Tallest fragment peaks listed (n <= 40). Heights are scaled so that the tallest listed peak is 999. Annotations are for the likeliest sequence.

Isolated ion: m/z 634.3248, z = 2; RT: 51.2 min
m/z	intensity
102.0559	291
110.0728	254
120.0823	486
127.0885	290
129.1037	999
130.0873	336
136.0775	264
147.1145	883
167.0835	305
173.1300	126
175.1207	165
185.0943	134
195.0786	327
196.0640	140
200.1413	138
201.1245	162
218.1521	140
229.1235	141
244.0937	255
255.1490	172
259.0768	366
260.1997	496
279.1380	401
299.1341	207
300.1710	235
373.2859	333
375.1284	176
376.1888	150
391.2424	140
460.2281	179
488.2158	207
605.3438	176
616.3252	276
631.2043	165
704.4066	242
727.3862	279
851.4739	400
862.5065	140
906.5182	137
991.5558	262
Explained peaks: a1 102.0559, Imm-F 120.0823, y1-H2O 129.1037, y1-NH3 130.0873, y1 147.1145, b2-H2O 259.0768, y2 260.1997, y3 373.2859, int. EFV 376.1888, b5-H2O 631.2043, y7 862.5065, y8 991.5558
Best hit: EM[+15.9949]ENEFVLIK, 99%
Modified residues: oxidation on M2
Molecular formula: C56H90N12O19S
Monoisotopic mass: 1266.6166 Da
Error: +14.5 ppm
Backbone bonds with an ion: 5 of 9
Neutral mass: 1266.635 Da
Order not fixed by the main ion series: E1-M2, N4-V7

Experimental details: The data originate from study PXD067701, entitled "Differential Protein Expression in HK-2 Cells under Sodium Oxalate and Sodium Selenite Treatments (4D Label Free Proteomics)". Organism of origin: Homo sapiens. Digestion enzyme: trypsin. Recorded with HCD fragmentation (instrument: Q Exactive).